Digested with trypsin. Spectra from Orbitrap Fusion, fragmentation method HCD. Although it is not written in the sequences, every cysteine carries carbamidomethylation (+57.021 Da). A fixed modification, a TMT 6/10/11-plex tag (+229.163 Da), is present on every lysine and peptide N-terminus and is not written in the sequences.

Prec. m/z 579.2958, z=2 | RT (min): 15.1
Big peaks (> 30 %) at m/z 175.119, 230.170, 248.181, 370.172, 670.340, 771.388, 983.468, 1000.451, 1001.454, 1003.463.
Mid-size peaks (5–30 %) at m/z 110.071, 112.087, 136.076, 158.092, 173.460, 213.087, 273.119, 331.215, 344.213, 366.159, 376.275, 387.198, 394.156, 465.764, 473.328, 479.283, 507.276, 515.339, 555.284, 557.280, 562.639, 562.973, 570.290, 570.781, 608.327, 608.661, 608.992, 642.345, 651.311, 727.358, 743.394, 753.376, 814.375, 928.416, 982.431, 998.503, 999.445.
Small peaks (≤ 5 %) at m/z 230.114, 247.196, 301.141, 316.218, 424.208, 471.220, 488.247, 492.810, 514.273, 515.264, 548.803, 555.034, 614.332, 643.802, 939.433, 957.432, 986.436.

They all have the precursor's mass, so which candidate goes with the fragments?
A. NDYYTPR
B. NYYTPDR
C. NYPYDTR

NYYTPDR (B).

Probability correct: 98%
Matched peaks: y1 at 175.119, y3 at 387.198, y4 at 488.247, y5 at 651.311, y6 at 814.375, b1 at 344.213, b2 at 507.276, b3 at 670.340, b4 at 771.388, b6 at 983.468, y1-NH3 at 158.092, y2-NH3 at 273.119, y3-NH3 at 370.172, y4-NH3 at 471.220, b4-H2O at 753.376, a1 at 316.218, a2 at 479.283, a3 at 642.345, a4 at 743.394, p-H2O^2+ at 570.290, p-NH3^2+ at 570.781, PD internal at 213.087, imm(R-NH3) at 112.087, imm(Y) at 136.076, cleaved tag at 230.170